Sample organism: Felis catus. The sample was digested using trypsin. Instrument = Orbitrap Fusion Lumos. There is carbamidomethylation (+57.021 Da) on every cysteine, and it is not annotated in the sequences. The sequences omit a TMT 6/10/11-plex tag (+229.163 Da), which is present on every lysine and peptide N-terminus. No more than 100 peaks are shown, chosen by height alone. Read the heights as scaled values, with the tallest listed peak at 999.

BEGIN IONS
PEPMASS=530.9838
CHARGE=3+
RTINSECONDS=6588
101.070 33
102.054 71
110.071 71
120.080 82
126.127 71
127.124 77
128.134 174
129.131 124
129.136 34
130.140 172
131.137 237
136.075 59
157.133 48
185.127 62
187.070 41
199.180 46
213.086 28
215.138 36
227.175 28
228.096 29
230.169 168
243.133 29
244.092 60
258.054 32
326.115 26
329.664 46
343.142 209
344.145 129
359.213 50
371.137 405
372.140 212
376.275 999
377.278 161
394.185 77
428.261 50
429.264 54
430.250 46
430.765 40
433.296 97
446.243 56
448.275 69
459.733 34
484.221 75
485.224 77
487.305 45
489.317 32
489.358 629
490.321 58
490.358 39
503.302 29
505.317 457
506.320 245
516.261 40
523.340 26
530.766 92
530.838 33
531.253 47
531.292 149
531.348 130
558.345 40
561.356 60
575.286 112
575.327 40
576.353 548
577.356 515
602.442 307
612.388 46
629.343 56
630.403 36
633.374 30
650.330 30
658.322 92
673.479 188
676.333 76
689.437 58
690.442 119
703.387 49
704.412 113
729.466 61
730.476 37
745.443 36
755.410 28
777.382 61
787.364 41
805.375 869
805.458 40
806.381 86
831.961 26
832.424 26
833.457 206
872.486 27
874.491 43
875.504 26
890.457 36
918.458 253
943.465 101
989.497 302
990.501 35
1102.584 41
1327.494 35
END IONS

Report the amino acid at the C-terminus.
K, that is, lysine.

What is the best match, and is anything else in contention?
ESETELALLK - firm, 99%

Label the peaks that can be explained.
y1 at 376.275 | y2 at 489.358 | y3 at 602.442 | y4 at 673.479 | b1 at 359.213 | b2 at 446.243 | b3 at 575.286 | b4 at 676.333 | b5 at 805.375 | b6 at 918.458 | b7 at 989.497 | b8 at 1102.584 | b4-H2O at 658.322 | b5-H2O at 787.364 | a5 at 777.382 | internal LA-CO at 157.133 | internal LA at 185.127 | internal LL-CO at 199.180 | internal EL-CO at 215.138 | internal LL at 227.175 | internal EL at 243.133 | E immonium at 102.054 | intact tag at 230.169 | reporter ion at 126.127 | reporter ion at 127.124 | reporter ion at 128.134 | reporter ion at 129.131 | reporter ion at 129.136 | reporter ion at 130.140 | reporter ion at 131.137 | y1 M+1 at 377.278 | y2 M+1 at 490.358 | b5 M+1 at 806.381 | b7 M+1 at 990.501